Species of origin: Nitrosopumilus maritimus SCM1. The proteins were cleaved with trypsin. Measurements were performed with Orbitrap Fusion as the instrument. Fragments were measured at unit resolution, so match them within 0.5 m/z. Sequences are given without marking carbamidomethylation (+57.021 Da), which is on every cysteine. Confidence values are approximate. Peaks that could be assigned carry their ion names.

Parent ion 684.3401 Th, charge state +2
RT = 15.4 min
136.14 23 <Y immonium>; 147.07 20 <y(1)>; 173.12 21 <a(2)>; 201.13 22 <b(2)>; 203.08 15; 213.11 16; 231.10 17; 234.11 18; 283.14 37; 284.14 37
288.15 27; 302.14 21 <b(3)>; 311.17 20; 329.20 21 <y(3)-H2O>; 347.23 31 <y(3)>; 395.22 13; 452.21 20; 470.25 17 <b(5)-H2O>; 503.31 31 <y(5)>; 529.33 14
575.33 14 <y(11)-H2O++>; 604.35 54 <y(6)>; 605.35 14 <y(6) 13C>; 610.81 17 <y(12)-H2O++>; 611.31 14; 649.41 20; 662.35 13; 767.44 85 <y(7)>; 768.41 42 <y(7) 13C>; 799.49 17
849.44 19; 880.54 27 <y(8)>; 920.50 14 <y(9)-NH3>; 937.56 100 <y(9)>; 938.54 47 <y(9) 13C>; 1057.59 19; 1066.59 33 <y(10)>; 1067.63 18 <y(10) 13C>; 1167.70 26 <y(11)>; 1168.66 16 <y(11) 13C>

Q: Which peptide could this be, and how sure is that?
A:
#1 EATEGLYTGVEAK	almost certain, 99%

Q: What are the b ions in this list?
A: b2 and b3.

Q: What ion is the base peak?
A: Peak m/z 937.56 -> y(9): the last 9 residues (GLYTGVEAK), charge 1+.